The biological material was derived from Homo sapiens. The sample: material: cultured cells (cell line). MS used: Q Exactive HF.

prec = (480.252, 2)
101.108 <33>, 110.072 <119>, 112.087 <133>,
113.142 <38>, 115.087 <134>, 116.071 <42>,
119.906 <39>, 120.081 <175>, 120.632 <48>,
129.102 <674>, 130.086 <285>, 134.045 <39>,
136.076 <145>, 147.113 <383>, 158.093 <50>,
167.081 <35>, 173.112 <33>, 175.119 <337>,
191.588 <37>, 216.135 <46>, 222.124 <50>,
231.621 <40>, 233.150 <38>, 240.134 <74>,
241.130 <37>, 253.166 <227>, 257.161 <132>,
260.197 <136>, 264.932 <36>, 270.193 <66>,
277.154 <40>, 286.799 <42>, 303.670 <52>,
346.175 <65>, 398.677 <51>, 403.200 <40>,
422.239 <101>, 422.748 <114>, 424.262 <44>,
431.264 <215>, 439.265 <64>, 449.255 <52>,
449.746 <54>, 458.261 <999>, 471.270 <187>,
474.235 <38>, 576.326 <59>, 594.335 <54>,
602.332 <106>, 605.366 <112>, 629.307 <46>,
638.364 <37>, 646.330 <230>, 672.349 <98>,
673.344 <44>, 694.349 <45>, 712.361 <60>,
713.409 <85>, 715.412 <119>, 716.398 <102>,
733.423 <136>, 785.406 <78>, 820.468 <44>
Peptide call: KKFES[Phospho]LK
Certainty: confident
Other possibilities: nothing close
Modifications: phosphorylation on S5
Molecular formula: C41H71N10O14P
Intensity explained: 46%
Backbone bonds with an ion: 2 of 6
Residues whose order the peaks leave open: K1-S5
Fragment annotation: a1 at 101.108, imm F at 120.081, y1-H2O at 129.102, y1-NH3 at 130.086, y1 at 147.113, y2 at 260.197, b6-NH3^2 at 398.677, precursor-H3PO4^2 at 431.264, y4-H3PO4 at 458.261, b5-H3PO4 at 602.332, b6-H3PO4 at 715.412, y6-H3PO4 at 733.423